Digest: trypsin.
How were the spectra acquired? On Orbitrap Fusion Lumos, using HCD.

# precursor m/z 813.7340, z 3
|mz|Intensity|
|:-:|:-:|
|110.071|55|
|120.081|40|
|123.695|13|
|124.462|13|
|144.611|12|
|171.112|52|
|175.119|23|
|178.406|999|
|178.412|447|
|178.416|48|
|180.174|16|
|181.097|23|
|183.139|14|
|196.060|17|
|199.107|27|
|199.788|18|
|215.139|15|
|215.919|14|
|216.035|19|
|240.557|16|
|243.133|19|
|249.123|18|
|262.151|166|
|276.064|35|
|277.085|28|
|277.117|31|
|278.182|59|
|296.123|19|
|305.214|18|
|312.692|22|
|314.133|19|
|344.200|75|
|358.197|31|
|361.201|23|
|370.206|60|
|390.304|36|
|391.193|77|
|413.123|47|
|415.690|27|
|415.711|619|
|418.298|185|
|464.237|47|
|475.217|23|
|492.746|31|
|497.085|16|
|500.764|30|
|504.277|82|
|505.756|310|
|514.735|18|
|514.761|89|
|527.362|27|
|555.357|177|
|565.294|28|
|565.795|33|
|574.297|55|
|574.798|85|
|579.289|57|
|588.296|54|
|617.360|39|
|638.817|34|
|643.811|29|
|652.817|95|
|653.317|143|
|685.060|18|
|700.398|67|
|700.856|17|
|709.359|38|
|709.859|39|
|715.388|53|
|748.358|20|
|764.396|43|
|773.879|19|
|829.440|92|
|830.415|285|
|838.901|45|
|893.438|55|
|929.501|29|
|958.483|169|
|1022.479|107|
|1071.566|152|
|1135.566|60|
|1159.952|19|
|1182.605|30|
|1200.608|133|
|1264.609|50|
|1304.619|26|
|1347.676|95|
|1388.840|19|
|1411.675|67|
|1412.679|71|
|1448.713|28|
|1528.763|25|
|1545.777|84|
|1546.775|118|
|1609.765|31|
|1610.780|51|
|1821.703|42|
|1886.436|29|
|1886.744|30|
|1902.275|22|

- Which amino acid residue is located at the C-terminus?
  Arginine, i.e. R.

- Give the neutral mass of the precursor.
  In daltons, 2438.180, from (m/z − 1.00728) × 3.

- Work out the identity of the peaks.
  175.119 = y1 +R; 262.151 = y2 +S; 391.193 = y3 +E; 504.277 = y4 +L; 617.360 = y5 +I; 764.396 = y6 +M[Oxidation]; 893.438 = y7 +E; 1022.479 = y8 +E; 1135.566 = y9 +L; 1264.609 = y10 +E; 1411.675 = y11 +F; 1609.765 = y13 +PT; 418.298 = b1 +[TMTpro]-L; 555.357 = b2 +H; 278.182 = b2++; 715.388 = b3 +C[Carbamidomethyl]; 358.197 = b3++; 830.415 = b4 +D; 415.711 = b4++; 464.237 = b5++ +P; 514.761 = b6++ +T; 588.296 = b7++ +F; 1304.619 = b8 +E; 652.817 = b8++; 709.359 = b9++ +L; 773.879 = b10++ +E; 700.398 = y6-CH4SO; 829.440 = y7-CH4SO; 958.483 = y8-CH4SO; 1071.566 = y9-CH4SO; 1200.608 = y10-CH4SO; 1347.676 = y11-CH4SO; 748.358 = y12-NH3++; 1545.777 = y13-CH4SO; 505.756 = b6-H2O++; 579.289 = b7-H2O++; 643.811 = b8-H2O++; 390.304 = a1; 527.362 = a2; 171.112 = internal-PT-CO; 181.097 = internal-PT-H2O; 199.107 = internal-PT; 215.139 = internal-EL-CO; 243.133 = internal-EL; 249.123 = internal-TF; 276.064 = internal-C[Carbamidomethyl]D; 277.085 = internal-EM[Oxidation]; 277.117 = internal-FE; 296.123 = internal-DPT-H2O; 314.133 = internal-DPT; 413.123 = internal-HC[Carbamidomethyl]D; 475.217 = internal-PTFE; 110.071 = immonium H; 120.081 = immonium F; 305.214 = cleaved tag; 653.317 = b8++ 13C; 709.859 = b9++ 13C; 1412.679 = y11 13C; 1546.775 = y13-CH4SO 13C; 1610.780 = y13 13C

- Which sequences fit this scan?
  [TMTpro]-LHC[Carbamidomethyl]DPTFELEEM[Oxidation]ILESR 99%

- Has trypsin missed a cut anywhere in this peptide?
  None.

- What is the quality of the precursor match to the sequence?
  The calculated value is m/z 813.7334, and the resulting error is +0.8 ppm.

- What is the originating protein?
  Serine/threonine-protein kinase 32C (STK32C, Q86UX6), residues 377 to 393.

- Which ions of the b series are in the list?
  b1, b2, b3, b4, b5, b6, b7, b8, b9 and b10.